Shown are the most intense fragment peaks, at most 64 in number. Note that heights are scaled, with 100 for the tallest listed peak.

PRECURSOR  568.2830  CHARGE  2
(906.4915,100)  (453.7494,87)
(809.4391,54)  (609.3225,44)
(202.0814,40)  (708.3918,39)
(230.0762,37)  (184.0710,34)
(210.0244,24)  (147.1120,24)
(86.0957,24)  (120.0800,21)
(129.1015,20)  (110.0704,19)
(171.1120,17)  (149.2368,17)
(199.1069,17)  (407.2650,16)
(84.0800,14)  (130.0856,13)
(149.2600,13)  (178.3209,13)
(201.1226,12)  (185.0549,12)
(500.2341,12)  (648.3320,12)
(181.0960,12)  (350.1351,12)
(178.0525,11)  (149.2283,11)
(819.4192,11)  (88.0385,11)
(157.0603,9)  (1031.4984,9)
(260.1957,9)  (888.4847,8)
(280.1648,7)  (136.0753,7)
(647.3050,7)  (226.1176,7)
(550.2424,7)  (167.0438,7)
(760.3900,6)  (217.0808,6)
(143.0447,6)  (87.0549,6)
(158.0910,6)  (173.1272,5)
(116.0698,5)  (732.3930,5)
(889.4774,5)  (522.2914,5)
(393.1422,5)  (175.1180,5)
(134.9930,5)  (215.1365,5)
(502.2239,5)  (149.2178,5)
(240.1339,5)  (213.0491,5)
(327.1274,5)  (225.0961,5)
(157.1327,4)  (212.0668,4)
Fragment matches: 147.1120: y1; 260.1957: y2; 407.2650: y3; 522.2914: y4; 609.3225: y5; 708.3918: y6; 809.4391: y7; 906.4915: y8; 453.7494: y8^2; 230.0762: b2; 327.1274: b3; 129.1015: y1-H2O; 130.0856: y1-NH3; 888.4847: y8-H2O; 212.0668: b2-H2O; 213.0491: b2-NH3; 87.0549: a1; 202.0814: a2; 171.1120: int(PT-CO); 173.1272: int(TV-CO); 181.0960: int(PT-H2O); 199.1069: int(PT); 201.1226: int(TV); 350.1351: int(SDF); 500.2341: int(PTVSD); 647.3050: int(PTVSDF); 84.0800: Imm-K-NH3; 86.0957: Imm-L/I; 88.0385: Imm-D; 120.0800: Imm-F
Interpretation: NDPTVSDFIK, secure
Precursor mass error: -3.7 ppm; Backbone bonds with an ion: 8 of 9; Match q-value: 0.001

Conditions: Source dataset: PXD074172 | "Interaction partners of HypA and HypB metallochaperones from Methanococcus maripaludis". The sample material stems from Methanococcus maripaludis. The study identifies proteins that interact with the nickel metallochaperones HypA and HypB in the methanogen Methanococcus maripaludis. Strep-tagged HypA or HypB was overexpressed in M. maripaludis and affinity purified, and co-purifying proteins were identified by LC-MS/MS. Experimental condition: material: Strep-Tactin affinity-purified protein complexes. The digesting enzyme was trypsin. What were the spectra measured on? Orbitrap Fusion Lumos.